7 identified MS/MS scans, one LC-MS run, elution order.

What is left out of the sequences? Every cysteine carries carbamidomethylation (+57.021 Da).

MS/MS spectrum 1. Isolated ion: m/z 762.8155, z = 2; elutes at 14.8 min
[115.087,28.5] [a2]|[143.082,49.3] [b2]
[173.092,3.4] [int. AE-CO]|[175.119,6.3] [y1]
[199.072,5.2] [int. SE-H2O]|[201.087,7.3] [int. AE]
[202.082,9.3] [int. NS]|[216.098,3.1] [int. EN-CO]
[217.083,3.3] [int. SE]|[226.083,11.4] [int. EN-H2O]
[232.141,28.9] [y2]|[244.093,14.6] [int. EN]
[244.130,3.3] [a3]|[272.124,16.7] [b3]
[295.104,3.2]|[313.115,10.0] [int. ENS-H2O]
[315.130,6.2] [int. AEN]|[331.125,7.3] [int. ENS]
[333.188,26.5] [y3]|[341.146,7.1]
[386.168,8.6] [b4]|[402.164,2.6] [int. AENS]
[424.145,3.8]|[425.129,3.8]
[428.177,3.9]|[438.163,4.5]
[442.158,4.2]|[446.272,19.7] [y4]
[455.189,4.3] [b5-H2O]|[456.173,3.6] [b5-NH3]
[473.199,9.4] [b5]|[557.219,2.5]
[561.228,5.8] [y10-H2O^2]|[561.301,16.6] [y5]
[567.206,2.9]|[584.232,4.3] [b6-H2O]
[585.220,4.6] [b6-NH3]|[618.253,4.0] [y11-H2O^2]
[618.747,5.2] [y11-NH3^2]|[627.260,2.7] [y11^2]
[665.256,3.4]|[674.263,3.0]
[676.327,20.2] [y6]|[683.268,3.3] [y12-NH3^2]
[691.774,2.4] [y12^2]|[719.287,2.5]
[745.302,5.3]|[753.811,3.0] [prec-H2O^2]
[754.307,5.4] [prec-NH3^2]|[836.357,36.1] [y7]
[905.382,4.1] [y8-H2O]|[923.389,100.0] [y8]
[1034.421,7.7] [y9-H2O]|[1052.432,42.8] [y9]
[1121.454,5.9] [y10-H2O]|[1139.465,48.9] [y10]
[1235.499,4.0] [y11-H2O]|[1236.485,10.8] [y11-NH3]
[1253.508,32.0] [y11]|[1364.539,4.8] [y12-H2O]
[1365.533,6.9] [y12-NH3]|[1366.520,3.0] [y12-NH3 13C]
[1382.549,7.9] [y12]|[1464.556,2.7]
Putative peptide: AAENSESCDDLTGR (confidence 99%)

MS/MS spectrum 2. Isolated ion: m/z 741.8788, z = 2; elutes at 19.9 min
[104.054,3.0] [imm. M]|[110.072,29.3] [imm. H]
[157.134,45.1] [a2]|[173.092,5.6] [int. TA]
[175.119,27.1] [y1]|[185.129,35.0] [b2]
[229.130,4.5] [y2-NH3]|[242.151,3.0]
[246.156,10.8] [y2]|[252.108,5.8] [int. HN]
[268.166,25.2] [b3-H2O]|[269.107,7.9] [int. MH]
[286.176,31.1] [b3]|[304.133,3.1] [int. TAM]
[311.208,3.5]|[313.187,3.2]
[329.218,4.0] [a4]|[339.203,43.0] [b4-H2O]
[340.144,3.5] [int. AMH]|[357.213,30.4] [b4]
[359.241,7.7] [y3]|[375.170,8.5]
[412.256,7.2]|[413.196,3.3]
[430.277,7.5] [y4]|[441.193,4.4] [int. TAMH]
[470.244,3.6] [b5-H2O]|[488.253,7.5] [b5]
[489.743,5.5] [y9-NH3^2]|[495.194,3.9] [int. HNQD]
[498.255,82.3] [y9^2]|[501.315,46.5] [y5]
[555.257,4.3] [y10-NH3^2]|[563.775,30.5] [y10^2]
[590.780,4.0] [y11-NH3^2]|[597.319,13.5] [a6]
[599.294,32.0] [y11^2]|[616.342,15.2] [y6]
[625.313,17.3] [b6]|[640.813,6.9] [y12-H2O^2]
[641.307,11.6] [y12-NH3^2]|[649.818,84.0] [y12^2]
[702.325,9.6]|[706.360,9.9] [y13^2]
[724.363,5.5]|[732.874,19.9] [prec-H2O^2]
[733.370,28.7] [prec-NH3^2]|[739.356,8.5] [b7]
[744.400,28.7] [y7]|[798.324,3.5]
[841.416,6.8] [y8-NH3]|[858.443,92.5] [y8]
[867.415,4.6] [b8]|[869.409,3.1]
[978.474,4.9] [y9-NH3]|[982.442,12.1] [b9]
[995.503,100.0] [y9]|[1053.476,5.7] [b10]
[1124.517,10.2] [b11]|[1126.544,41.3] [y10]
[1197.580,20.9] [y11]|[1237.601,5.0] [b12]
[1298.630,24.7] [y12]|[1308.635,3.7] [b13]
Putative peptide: AITAMHNQDAALAR (confidence 99%)

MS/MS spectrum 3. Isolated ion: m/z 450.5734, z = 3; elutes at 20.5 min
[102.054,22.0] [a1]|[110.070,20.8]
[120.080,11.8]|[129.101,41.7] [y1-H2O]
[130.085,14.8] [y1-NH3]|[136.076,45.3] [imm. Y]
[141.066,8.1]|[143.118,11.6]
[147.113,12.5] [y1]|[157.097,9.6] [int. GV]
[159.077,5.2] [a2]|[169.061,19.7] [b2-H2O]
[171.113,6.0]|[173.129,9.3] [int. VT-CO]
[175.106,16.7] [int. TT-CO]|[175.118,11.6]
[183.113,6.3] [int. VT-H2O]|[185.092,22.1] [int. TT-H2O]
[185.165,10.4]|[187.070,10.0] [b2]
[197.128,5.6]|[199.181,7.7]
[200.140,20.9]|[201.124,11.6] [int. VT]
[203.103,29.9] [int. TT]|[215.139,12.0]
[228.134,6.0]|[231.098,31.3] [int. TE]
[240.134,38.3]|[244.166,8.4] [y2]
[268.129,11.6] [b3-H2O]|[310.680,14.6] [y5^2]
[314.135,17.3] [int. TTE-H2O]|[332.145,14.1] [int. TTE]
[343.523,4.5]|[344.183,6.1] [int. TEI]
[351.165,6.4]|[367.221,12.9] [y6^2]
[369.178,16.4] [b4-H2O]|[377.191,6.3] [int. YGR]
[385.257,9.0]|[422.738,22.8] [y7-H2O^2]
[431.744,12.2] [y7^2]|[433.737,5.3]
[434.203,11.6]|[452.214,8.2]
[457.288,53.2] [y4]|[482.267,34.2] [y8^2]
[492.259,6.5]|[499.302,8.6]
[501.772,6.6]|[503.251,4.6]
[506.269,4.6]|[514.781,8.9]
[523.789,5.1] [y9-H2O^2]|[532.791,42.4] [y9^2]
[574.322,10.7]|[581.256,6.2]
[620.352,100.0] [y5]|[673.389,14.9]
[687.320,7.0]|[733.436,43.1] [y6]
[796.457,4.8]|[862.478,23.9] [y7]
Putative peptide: EGVTTEIYGRPK (confidence 99%)

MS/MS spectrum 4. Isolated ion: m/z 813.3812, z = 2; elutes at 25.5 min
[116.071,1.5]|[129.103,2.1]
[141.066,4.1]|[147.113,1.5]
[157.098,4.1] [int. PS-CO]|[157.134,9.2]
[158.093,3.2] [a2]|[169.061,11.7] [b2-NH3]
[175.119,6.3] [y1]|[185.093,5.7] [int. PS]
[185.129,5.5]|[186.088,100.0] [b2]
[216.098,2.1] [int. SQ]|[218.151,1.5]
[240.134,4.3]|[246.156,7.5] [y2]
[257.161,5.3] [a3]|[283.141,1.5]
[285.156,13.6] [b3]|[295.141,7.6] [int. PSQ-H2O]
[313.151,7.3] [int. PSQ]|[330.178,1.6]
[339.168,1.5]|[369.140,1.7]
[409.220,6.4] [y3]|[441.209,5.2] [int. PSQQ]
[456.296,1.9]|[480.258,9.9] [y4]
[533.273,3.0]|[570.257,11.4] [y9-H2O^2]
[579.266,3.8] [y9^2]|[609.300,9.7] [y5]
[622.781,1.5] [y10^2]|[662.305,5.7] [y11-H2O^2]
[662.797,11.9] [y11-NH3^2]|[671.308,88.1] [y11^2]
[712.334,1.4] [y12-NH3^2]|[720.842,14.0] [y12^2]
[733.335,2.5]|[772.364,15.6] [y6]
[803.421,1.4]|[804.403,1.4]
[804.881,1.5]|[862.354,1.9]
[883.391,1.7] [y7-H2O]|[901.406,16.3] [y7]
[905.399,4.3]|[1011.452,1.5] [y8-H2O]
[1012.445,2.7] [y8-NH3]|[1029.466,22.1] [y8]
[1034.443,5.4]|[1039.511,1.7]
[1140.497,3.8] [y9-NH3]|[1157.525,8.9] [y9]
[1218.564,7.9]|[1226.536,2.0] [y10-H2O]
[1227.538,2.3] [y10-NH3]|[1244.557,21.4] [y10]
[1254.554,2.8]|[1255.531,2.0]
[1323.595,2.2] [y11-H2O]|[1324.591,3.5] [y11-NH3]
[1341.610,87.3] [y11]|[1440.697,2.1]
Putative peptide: ANVPSQQEYEAYAR (confidence 99%)

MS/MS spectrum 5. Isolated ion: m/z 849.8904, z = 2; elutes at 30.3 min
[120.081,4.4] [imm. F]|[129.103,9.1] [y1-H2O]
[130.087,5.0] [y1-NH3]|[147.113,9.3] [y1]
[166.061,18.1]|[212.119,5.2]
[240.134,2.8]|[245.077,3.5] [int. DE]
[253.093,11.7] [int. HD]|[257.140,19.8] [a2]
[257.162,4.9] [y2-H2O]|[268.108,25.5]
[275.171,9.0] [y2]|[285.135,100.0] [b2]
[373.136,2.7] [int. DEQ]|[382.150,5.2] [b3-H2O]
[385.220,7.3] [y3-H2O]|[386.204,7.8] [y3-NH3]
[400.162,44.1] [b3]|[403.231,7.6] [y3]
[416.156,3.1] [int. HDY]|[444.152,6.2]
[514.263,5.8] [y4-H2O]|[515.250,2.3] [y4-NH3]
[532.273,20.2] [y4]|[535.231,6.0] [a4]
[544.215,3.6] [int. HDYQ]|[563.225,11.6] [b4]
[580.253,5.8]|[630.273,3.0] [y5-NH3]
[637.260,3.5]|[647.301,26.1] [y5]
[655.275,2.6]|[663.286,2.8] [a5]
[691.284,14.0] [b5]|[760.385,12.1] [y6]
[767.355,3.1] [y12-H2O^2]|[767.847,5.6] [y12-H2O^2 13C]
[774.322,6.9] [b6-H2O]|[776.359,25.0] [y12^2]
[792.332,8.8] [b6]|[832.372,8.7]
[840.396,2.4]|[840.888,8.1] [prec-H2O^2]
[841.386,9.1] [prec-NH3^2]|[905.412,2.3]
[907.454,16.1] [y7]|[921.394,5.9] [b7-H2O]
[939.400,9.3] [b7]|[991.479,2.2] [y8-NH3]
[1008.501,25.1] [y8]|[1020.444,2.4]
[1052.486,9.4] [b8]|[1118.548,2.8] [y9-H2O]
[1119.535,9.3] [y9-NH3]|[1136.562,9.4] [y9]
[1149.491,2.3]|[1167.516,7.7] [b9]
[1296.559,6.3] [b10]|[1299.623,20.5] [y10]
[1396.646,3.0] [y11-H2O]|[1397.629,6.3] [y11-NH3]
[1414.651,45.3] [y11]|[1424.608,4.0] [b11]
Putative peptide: FHDYQTFIDEQQK (confidence 99%)

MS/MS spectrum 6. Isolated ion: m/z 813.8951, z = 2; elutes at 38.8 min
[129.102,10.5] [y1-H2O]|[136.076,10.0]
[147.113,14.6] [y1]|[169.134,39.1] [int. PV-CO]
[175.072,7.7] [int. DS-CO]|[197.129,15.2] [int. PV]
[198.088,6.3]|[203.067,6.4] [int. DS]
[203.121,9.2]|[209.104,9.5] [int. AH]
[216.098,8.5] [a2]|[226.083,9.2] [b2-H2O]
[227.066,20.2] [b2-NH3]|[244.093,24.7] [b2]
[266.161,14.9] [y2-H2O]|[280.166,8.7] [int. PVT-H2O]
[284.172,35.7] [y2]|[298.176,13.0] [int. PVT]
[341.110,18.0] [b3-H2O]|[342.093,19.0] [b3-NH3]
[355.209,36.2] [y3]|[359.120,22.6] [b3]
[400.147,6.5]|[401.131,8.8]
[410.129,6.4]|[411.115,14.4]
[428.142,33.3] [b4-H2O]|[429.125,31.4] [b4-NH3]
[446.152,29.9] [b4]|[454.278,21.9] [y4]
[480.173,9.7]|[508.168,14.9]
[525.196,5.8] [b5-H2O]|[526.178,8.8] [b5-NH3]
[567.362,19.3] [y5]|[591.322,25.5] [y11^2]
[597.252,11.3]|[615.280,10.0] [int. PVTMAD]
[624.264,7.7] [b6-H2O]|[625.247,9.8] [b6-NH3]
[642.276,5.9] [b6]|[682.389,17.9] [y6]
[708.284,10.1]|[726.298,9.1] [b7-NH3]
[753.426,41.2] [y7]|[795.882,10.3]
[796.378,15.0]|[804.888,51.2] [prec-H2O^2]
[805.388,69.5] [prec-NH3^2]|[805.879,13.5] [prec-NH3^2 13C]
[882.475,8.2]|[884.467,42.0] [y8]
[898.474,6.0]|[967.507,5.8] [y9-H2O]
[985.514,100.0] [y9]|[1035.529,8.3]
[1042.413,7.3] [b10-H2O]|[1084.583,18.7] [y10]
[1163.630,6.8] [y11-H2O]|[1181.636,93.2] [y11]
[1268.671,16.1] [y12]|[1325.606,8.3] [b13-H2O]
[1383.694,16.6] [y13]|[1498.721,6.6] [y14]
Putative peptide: QDDSPVTMADIVAHK (confidence 99%)

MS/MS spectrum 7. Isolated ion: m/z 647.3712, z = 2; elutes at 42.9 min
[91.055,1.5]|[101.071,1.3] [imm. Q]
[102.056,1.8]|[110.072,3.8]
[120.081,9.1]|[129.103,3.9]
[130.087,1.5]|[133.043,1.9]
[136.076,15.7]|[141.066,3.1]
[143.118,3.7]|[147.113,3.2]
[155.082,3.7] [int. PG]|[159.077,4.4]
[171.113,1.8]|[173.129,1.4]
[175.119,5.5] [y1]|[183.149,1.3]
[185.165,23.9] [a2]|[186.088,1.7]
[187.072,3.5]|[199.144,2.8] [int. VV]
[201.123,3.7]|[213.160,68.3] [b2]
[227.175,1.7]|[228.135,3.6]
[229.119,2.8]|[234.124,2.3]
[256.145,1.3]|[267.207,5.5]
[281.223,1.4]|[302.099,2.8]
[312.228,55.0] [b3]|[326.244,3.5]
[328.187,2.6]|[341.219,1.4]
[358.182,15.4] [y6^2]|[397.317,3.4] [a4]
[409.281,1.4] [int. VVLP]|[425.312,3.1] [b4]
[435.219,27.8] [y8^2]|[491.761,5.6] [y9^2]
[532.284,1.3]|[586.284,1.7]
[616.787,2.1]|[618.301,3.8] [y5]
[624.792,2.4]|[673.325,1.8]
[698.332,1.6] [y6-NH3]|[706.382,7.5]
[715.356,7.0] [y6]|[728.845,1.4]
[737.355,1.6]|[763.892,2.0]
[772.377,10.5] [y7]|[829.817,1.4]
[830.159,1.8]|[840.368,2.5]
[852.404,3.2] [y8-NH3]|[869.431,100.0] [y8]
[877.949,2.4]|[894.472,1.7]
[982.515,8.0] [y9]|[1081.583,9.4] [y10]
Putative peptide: IVVLPGPPSQMR (confidence 99%)

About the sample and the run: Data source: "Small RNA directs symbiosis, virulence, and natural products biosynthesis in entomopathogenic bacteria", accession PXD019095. Taxon: Photorhabdus laumondii. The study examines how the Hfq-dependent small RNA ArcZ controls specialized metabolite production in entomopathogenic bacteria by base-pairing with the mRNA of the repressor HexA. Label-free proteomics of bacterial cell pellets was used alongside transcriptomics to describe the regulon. Proteins were cut into peptides with trypsin. MS/MS acquired on Q Exactive.